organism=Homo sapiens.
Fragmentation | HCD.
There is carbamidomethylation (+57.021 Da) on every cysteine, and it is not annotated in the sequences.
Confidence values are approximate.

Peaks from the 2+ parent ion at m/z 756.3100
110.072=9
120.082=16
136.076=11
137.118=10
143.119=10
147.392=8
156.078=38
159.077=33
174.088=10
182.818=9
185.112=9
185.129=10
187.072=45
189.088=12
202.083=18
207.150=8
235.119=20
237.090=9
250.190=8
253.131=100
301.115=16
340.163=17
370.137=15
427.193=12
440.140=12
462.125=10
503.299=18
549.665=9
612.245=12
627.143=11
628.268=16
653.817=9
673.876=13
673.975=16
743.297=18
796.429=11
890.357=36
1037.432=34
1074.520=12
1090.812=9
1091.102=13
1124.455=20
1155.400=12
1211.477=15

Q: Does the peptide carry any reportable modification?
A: The answer is no.

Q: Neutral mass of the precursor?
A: Multiplying (m/z − 1.00728) by 2 gives a neutral mass of 1510.605 Da.

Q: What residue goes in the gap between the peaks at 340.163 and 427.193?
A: The residue mass of serine (S) is 87.032, which matches the gap of 87.030.

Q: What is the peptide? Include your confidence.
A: DANSSFFDNSSSPH
Probability correct: 99%
Lower-ranked matches: none found

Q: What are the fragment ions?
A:
156.078,y1
253.131,y2
340.163,y3
427.193,y4
628.268,y6
743.297,y7
890.357,y8
1037.432,y9
1124.455,y10
1211.477,y11
187.072,b2
301.115,b3
235.119,y2-H2O
370.137,b4-H2O
159.077,a2
174.088,int(NS-CO)
202.083,int(NS)
110.072,H immonium
120.082,F immonium

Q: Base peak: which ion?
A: Ion: y2. m/z: 253.131. Corresponds to the last 2 residues (PH), charge 1+.

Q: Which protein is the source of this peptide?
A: Centromere protein F (CENPF, P49454), residues 265 to 278.